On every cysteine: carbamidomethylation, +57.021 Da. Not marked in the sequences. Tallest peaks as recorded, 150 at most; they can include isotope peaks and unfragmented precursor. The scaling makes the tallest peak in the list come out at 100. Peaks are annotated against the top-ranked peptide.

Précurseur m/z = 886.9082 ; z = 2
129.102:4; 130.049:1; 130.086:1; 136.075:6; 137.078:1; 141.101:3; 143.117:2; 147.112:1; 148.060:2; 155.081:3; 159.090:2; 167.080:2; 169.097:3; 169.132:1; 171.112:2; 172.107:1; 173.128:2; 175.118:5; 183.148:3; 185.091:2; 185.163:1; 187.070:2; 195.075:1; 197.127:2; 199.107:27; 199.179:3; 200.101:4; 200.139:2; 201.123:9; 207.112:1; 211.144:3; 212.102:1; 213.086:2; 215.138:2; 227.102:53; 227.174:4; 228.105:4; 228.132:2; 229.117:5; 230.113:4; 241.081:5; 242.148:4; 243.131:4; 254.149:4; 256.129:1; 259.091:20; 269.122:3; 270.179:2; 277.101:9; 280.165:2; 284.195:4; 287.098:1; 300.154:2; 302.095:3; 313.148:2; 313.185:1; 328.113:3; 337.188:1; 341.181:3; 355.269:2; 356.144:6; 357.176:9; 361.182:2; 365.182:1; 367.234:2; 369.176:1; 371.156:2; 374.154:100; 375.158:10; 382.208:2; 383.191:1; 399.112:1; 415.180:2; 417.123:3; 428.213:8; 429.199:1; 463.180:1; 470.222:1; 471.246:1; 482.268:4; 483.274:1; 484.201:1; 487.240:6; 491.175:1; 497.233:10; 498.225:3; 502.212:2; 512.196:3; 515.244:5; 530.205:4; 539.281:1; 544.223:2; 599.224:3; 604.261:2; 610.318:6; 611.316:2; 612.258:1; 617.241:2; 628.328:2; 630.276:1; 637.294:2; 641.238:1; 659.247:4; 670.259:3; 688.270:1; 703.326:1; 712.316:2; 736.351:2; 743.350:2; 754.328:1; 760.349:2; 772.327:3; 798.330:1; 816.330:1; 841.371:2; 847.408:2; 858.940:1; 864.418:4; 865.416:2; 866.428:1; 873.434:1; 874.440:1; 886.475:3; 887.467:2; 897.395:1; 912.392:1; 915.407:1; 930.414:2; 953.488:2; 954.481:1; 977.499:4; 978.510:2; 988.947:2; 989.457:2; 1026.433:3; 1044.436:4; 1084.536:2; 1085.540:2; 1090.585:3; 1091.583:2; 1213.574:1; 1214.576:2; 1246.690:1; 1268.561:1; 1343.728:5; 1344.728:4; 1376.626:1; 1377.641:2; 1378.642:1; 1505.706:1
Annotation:
148.060 y1 +E
277.101 y2 +E
374.154 y3 +P
487.240 y4 +I
229.117 b2 +DI
357.176 b3 +Q
428.213 b4 +A
515.244 b5 +S
628.328 b6 +I
743.350 b7 +D
915.407 b9 +DG
1044.436 b10 +E
130.049 y1-H2O
259.091 y2-H2O
356.144 y3-H2O
497.233 b5-H2O
610.318 b6-H2O
897.395 b9-H2O
1026.433 b10-H2O
1268.561 b12-H2O
201.123 a2
172.107 internal QA-CO
183.148 internal IP-CO
187.070 internal GE
199.107 internal PE-CO
200.101 internal QA
211.144 internal IP
215.138 internal EI-CO
227.102 internal PE
242.148 internal IQ
243.131 internal EI
300.154 internal GEI
302.095 internal DGE
313.185 internal IQA
415.180 internal DGEI
417.123 internal DDGE
429.199 internal GEIE
228.105 internal PE isotope
375.158 y3 isotope
611.316 b6-H2O isotope
Peptide: DIQASIDDGEIEIPEE
Confidence: 99%
Matched intensity: 60%; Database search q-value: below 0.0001; Protein match: 60S ribosomal protein L12 (PTTT1_LOCUS18237, A0A8J9TB18); Protein positions: 149-164; Protein's organism: Phaeodactylum tricornutum; Measured neutral mass: 1771.802 Da

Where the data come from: The analysed material came from Phaeodactylum tricornutum. Recorded for this sample: material: cells. The enzyme used for digestion was trypsin. Mass spectrometer used: Q Exactive Plus.